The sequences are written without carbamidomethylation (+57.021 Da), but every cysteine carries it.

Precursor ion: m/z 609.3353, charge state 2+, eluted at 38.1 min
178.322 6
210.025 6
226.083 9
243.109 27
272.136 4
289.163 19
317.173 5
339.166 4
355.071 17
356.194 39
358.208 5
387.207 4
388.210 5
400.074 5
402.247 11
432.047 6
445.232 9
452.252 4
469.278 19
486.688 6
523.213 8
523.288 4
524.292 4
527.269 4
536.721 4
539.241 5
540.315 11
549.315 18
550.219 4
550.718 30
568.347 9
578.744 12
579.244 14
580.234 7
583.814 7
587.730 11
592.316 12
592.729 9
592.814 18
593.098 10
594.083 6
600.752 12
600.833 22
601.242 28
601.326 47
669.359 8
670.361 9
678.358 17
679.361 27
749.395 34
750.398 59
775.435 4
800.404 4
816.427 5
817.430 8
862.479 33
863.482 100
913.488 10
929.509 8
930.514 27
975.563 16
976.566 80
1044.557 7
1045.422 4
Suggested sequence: NQILAEFLNR, 99%
Modifications: none; Calculated mass: 1216.6564 Da; Precursor mass error: -0.3 ppm; Matched intensity: 29%; Cleavages seen: 7 of 9; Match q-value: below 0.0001; Observed mass: 1216.656 Da; Order taken from the database: N1-Q2, N9-R10
Fragment annotation: {"356.194": "b3", "749.395": "y6", "862.479": "y7", "243.109": "b2", "469.278": "b4", "289.163": "y2", "549.315": "y4", "678.358": "y5", "975.563": "y8", "402.247": "y3", "540.315": "b5", "226.083": "b2-NH3", "669.359": "b6", "929.509": "b8", "816.427": "b7", "272.136": "y2-NH3", "452.252": "b4-NH3", "339.166": "b3-NH3", "523.288": "b5-NH3"}

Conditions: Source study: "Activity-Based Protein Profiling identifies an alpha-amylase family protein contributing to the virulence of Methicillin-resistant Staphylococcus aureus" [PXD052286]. In terms of species, the sample is from Staphylococcus aureus. Conditions of this sample: strain: USA300 JE2; material: cells; medium: tryptic soy agar with 100 mM MgCl2; time: 24 h growth; extract: streptavidin enrichment of probe-labelled proteins. Protease: trypsin. MS instrument: LTQ Orbitrap | fragmentation: CID.